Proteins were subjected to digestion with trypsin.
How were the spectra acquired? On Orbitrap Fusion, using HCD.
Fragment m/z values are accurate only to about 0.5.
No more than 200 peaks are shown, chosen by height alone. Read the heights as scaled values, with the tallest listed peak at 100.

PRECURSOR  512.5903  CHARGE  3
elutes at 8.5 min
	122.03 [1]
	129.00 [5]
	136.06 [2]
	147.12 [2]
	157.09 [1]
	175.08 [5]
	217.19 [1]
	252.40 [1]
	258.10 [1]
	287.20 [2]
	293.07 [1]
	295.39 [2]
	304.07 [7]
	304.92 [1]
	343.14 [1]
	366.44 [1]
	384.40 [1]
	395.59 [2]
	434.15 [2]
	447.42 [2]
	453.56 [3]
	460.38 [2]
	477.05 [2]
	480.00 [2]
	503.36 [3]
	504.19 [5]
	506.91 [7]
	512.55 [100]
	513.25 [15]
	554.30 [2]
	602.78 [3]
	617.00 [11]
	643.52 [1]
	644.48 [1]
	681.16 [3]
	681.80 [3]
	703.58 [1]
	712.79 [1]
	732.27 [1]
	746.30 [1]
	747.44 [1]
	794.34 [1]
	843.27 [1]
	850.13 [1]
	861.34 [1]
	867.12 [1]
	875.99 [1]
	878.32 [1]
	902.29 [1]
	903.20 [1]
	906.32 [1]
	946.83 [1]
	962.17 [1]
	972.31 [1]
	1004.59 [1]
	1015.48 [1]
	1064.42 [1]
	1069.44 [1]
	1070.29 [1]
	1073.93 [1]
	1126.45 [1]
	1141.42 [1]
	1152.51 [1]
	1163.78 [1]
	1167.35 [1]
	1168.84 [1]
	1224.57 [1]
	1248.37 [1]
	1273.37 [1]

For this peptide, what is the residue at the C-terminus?
Arginine, R.

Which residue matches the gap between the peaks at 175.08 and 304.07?
Here the gap is 128.99, a match for glutamate (E) with its residue mass of 129.04.

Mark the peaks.
mz,ion
175.08,y1 +R
304.07,y2 +E
217.19,y3++ +E
504.19,y4 +A
746.30,y6 +EL
434.15,b3 +NRY
395.59,b6++ +RAE
460.38,b7++ +E
617.00,b10++ +LAE
681.80,b11++ +E
157.09,y1-H2O
1015.48,b8-NH3
506.91,prec-H2O+++
136.06,immonium Y

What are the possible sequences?
#1 NRYRAEELAEER	99%

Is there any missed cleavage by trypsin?
The number of missed sites is 2: after R2 and R4.

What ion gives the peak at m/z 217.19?
The peak at m/z 217.19 is assigned to y3++, which represents the last 3 residues (EER), charge 2+.

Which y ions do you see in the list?
y1, y2, y3, y4 and y6.